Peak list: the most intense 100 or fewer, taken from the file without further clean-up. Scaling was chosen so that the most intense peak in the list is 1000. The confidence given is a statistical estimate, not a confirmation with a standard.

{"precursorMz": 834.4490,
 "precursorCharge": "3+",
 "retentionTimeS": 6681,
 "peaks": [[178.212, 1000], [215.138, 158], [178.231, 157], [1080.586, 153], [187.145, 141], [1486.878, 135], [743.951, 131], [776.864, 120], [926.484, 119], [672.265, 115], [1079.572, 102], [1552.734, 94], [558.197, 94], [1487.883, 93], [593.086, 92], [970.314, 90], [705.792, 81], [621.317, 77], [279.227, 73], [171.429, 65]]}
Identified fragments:
215.138  b2+
187.145  a2+
1486.878  y13+
743.951  y13++
672.265  int(PIC[+57.0215]DAD)
1079.572  y19++
1487.883  y13+ isotope
Peptide: TLEPIC[+57.0215]DADPSALAKYVLALVK[+114.0429], doubtful, 30% or TLEPIC[+57.0215]DADPSALAK[+114.0429]YVLALVK, doubtful, 30%
The doubt is over which residue is modified.
Observed mass: 2500.325 Da

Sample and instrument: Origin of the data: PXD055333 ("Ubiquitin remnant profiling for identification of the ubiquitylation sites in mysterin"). Sample species: Homo sapiens. Experimental condition: strain: HEK293T; material: cells; genotype: mysterin wild type overexpression; extract: K-ε-GG ubiquitin remnant peptide enrichment. The proteins had been digested by trypsin. Mass spectrometer Orbitrap Fusion Lumos, fragmentation HCD.